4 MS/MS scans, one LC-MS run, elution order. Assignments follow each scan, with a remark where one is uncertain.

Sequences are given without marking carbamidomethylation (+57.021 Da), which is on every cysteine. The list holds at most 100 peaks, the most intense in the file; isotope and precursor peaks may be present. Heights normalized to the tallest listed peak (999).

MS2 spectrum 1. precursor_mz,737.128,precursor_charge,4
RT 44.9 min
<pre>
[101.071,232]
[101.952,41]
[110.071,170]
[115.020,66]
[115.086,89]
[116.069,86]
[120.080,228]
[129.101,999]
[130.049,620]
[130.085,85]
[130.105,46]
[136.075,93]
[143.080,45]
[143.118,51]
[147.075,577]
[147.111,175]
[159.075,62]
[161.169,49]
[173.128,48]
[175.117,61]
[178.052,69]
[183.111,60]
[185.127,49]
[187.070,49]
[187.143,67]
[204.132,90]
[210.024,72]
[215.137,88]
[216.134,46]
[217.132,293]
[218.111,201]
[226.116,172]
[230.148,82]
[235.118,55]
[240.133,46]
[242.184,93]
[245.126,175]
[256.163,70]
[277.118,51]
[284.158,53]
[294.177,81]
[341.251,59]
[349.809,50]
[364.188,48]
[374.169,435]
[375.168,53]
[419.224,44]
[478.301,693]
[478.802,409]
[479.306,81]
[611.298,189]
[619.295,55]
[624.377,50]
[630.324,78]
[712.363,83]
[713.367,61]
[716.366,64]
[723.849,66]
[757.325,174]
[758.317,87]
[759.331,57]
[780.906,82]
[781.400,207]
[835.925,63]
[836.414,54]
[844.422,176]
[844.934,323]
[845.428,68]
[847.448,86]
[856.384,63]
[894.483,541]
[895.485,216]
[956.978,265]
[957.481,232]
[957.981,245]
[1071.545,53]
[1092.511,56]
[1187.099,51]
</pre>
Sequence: LKVYKGDQHPHGAQQPQPFEITQVAQ as its M+1 isotope
Chance of being right: 90%
Mods: none; Calculated monoisotopic mass: 2943.4991 Da; Organism: Streptomyces coelicolor; Precursor neutral mass: 2944.483 Da (M+1 peak)
Explained peaks:
immonium Q	101.071
immonium H	110.071
immonium F	120.080
y(1)-NH3	130.049
immonium Y	136.075
y(1)	147.075
y(2)	218.111
b(2)	242.184
b(3)	341.251
internal-PFE	374.169
internal-PQPFEI	712.363
internal-PQPFEI isotope	713.367
b(13)^2+	716.366
b(15)-NH3^2+	835.925
b(15)^2+	844.422
b(17)^2+	956.978
b(17)^2+ isotope	957.481
b(17)^2+ 2nd isotope	957.981

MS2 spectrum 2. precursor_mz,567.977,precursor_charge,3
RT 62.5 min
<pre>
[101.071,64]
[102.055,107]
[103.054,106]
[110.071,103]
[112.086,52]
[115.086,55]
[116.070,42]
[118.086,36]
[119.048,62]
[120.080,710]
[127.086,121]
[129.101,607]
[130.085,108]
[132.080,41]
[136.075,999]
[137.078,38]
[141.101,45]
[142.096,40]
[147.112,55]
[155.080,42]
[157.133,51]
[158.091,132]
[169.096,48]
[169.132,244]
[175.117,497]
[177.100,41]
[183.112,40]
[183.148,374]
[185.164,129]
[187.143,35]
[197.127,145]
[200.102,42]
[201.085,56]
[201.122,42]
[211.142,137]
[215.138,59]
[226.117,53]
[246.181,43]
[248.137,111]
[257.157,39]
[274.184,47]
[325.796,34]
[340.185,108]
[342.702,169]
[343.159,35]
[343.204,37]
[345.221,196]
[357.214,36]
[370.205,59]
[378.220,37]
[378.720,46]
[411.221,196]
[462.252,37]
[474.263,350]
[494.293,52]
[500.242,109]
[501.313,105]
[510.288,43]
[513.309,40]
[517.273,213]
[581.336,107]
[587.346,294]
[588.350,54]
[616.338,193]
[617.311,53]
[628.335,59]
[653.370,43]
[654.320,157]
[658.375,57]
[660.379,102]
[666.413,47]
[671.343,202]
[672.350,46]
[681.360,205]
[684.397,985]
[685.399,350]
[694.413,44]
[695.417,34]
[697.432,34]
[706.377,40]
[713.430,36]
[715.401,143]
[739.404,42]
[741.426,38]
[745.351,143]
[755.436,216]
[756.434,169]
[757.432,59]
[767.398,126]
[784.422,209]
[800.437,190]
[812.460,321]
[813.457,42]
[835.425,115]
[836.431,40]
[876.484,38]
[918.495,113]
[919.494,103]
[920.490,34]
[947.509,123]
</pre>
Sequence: IDRDK[Carbamyl]LYAPLEAVR
Chance of being right: 80%
Alternatives: [Carbamyl]-IDRDKLYAPLEAVR (prob. 5%)
Localization is not certain.
Organism: Streptomyces coelicolor; Precursor neutral mass: 1700.909 Da
Explained peaks (top candidate):
immonium E	102.055
immonium R-NH3	112.086
immonium Y	136.075
immonium Y isotope	137.078
internal-AP-CO	141.101
y(1)-NH3	158.091
internal-AP	169.096
y(1)	175.117
internal-PL-CO	183.148
internal-EA	201.085
a(2)	201.122
internal-PL	211.142
y(2)-NH3	257.157
y(2)	274.184
internal-PLE	340.185
y(6)^2+	342.702
y(6)^2+ isotope	343.204
y(3)	345.221
y(7)^2+	378.220
internal-APLE	411.221
y(4)	474.263
b(4)	500.242
internal-PLEAV	510.288
y(5)	587.346
y(5) isotope	588.350
b(5)-NH3	654.320
b(5)	671.343
b(5) isotope	672.350
y(6)	684.397
y(6) isotope	685.399
y(7)	755.436
a(6)	756.434
a(6) isotope	757.432
b(6)-NH3	767.398
b(6)	784.422
y(8)	918.495
y(8) isotope	919.494
y(8) 2nd isotope	920.490

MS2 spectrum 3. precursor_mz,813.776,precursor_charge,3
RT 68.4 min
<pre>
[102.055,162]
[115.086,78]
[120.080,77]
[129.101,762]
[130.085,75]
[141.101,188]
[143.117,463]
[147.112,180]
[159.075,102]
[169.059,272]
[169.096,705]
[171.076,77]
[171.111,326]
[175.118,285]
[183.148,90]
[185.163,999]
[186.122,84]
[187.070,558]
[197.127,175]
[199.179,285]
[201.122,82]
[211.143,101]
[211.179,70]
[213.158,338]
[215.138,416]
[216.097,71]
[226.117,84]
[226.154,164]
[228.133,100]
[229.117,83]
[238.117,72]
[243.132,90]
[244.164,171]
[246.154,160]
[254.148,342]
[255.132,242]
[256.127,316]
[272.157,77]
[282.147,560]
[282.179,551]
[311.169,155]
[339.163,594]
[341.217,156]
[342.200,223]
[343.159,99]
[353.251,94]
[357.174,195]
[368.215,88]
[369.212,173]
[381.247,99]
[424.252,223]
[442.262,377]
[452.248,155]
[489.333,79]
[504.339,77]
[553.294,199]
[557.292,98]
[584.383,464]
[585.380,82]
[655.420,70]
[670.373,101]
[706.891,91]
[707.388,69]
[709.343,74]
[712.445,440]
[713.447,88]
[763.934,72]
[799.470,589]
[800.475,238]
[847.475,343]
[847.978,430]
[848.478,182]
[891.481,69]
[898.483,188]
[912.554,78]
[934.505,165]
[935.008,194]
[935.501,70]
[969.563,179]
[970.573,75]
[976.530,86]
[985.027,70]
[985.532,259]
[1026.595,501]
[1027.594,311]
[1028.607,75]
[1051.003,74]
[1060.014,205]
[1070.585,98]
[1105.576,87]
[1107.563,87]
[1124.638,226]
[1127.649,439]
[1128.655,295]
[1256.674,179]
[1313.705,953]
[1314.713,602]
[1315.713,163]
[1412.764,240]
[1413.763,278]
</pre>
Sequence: EGLGLTSSPALVGETGGLSGAPLKAR as its M+1 isotope
Chance of being right: 99%
Mods: none; Calculated monoisotopic mass: 2437.3177 Da; Organism: Streptomyces coelicolor; Precursor neutral mass: 2438.306 Da (M+1 peak)
Explained peaks:
a(1)	102.055
a(2)	159.075
b(2)-H2O	169.059
y(1)	175.118
b(2)	187.070
internal-TGG	216.097
internal-GAP	226.117
internal-GLG	228.133
internal-SPA-H2O	238.117
y(2)	246.154
internal-SPA	256.127
a(3)	272.157
internal-PAL	282.179
b(4)-H2O	339.163
internal-GLGL	341.217
internal-SSPA	343.159
b(4)	357.174
internal-SPAL	369.212
internal-PALV	381.247
b(5)-H2O	452.248
b(6)-H2O	553.294
y(5)	584.383
y(6)	655.420
y(15)^2+	706.891
y(15)^2+ isotope	707.388
y(7)	712.445
y(7) isotope	713.447
y(8)	799.470
y(8) isotope	800.475
y(18)^2+	847.475
y(18)^2+ isotope	847.978
y(18)^2+ 2nd isotope	848.478
y(9)	912.554
y(20)^2+	934.505
y(20)^2+ isotope	935.008
y(20)^2+ 2nd isotope	935.501
y(21)^2+	985.027
y(21)^2+ isotope	985.532
y(11)	1026.595
y(11) isotope	1027.594
y(11) 2nd isotope	1028.607
y(12)	1127.649
y(12) isotope	1128.655
y(13)	1256.674
y(14)	1313.705
y(14) isotope	1314.713
y(14) 2nd isotope	1315.713
y(15)	1412.764
y(15) isotope	1413.763

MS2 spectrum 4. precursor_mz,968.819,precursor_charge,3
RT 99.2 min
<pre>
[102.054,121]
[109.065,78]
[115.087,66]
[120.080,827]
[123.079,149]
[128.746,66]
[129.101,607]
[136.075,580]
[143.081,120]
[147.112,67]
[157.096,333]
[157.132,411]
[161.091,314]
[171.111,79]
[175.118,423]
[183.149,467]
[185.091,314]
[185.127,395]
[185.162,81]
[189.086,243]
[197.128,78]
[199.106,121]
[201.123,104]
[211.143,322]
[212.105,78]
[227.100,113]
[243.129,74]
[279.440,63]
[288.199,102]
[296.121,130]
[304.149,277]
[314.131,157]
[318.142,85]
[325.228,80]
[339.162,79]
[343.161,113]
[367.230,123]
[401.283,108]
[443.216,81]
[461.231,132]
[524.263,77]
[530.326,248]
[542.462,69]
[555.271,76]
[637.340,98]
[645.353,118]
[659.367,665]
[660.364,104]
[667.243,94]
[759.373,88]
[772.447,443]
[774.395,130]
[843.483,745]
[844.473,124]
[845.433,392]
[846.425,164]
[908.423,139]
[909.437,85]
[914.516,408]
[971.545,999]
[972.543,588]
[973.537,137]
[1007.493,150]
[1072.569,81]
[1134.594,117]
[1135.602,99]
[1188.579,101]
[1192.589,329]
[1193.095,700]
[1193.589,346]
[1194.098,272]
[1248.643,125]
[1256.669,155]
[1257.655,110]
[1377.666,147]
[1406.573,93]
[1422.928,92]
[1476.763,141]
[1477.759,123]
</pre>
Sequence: SPEPILSYDKCTPLLDNLAEAIENAK as its M+3 isotope
Chance of being right: 80%
Alternatives: SPEPILSYDKCTPLLDN[Deamidated]LAEAIENAK as its M+2 isotope (prob. 10%)
The extra dalton could be deamidation or an isotope peak.
Organism: Streptomyces coelicolor; Precursor neutral mass: 2903.435 Da (M+3 peak)
Explained peaks (top candidate):
immonium E	102.054
y(1)-H2O	129.101
immonium Y	136.075
y(1)	147.112
a(2)	157.096
b(2)	185.091
y(2)-NH3	201.123
b(3)-H2O	296.121
b(3)	314.131
y(4)-H2O	443.216
y(4)	461.231
b(5)	524.263
y(6)	645.353
y(7)	774.395
y(8)	845.433
y(10)	1072.569

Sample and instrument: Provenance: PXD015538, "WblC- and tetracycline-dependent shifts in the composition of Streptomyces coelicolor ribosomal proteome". Species sampled: Streptomyces coelicolor A3(2). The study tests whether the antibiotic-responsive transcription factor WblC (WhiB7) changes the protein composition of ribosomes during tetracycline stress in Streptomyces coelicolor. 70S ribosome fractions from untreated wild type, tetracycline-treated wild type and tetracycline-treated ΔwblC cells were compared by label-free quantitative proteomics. Conditions of this sample: strain: A3(2); material: 70S ribosome fraction; genotype: wblC deletion mutant; treatment: tetracycline; dose: 0.25 µg/ml; time: 2 h. Digest: trypsin. The measurements used Q Exactive as the mass spectrometer and HCD for fragmentation.